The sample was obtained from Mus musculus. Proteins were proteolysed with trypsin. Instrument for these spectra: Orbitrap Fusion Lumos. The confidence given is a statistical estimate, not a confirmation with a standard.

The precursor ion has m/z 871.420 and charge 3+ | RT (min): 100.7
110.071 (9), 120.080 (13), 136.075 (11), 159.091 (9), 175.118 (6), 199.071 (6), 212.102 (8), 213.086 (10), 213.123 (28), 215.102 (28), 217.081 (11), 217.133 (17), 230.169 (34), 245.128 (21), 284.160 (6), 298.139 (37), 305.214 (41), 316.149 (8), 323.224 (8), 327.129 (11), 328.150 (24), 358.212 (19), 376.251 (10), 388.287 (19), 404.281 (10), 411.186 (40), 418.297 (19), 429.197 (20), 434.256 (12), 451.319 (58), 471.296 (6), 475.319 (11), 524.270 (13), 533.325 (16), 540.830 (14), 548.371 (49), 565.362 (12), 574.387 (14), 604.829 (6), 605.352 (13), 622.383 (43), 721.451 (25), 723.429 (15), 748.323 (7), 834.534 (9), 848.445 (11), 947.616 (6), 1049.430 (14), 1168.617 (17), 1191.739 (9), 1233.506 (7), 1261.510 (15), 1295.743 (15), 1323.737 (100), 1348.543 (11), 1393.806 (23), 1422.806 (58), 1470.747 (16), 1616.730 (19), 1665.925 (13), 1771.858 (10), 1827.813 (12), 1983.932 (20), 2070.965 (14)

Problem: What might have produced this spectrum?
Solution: [+42.0106]-AVDTLSPDWDFDRVDDGSQK[+304.2071]
Confidence: high, 99%
Lower-ranked matches: -

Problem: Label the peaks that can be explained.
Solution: 120.080 -> imm. F, 159.091 -> imm. W, 213.123 -> b2, 298.139 -> int. VDT-H2O, 305.214 -> whole tag, 316.149 -> int. VDT, 328.150 -> b3, 411.186 -> b4-H2O, 429.197 -> b4, 451.319 -> y1, 524.270 -> b5-H2O, 604.829 -> y8^2, 723.429 -> y4, 1470.747 -> y10, 1771.858 -> y12, 1983.932 -> y14, 2070.965 -> y15
Likely also present: [+304.2071]-VK[+304.2071]EDENVPFLLVGNK[+304.2071] (3+), giving 565.362 -> y2, 622.383 -> y3, 721.451 -> y4, 834.534 -> y5, 947.616 -> y6, 1191.739 -> y8, 1323.737 -> b6, 1422.806 -> b7